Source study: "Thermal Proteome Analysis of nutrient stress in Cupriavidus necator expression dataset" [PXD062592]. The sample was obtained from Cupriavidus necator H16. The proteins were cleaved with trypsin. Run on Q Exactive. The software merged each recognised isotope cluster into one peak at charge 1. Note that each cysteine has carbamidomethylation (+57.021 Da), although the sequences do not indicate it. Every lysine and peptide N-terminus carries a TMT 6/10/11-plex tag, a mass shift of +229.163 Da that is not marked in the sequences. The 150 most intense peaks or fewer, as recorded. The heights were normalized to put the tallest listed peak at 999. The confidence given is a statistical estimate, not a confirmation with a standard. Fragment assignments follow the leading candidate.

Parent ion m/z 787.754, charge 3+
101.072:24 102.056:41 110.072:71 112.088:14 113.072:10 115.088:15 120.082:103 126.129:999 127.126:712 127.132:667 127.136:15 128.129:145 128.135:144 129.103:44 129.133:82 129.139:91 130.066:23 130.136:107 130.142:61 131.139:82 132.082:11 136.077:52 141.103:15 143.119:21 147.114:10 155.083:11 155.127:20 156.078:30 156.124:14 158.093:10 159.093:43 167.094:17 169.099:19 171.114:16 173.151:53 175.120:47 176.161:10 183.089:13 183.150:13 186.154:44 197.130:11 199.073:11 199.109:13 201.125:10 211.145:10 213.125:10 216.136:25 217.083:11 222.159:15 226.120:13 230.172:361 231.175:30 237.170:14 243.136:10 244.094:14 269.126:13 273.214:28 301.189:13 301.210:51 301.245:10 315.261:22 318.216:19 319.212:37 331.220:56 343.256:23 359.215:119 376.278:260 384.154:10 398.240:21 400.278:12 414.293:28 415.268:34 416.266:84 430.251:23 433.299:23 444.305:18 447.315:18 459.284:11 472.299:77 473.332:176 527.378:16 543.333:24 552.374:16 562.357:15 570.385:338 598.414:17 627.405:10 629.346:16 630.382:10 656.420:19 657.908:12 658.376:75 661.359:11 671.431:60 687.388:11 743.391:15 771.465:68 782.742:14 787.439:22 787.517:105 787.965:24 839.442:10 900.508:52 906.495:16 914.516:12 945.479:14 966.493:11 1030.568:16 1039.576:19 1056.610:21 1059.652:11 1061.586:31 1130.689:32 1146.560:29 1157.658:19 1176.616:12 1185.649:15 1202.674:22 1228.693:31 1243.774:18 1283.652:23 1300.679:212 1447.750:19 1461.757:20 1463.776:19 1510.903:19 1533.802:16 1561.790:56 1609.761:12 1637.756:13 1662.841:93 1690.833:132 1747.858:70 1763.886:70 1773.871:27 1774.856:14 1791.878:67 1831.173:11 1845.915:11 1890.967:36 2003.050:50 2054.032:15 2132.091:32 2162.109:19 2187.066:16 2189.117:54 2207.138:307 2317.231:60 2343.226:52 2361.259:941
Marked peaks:
- y1, 376.278
- y2, 473.332
- y2++, 237.170
- y3, 570.385
- y4, 671.431
- y6, 914.516
- y7, 1061.586
- y8, 1176.616
- y10, 1461.757
- y13++, 945.479
- y14, 2003.050
- b1, 359.215
- b2, 472.299
- b3, 658.376
- b4, 771.465
- b5, 900.508
- b6, 1056.610
- b7, 1185.649
- b8, 1300.679
- b9, 1447.750
- b10, 1561.790
- b11, 1690.833
- b12, 1791.878
- y3-H2O, 552.374
- b6-NH3, 1039.576
- b8-NH3, 1283.652
- b12-H2O, 1773.871
- a1, 331.220
- a2, 444.305
- a3, 630.382
- a7, 1157.658
- a10, 1533.802
- a11, 1662.841
- a12, 1763.886
- p, 2361.259
- immonium E, 102.056
- immonium R-NH3, 112.088
- immonium F, 120.082
- immonium W, 159.093
- whole tag, 230.172
- reporter ion, 126.129
- reporter ion, 127.126
- reporter ion, 127.132
- reporter ion, 127.136
- reporter ion, 128.129
- reporter ion, 128.135
- reporter ion, 129.133
- reporter ion, 129.139
- reporter ion, 130.136
- reporter ion, 130.142
- reporter ion, 131.139
- whole tag 13C, 231.175
Call: ELWIEREDFNETPPK
Confidence in the match: 99%
PTMs: only the fixed ones | Formula: C102[13C]8H167N23[15N]2O32 | Matched intensity: 73% | Protein: Glutamine--tRNA ligase (glnS, Q0K808) | Neutral mass: 2360.240 Da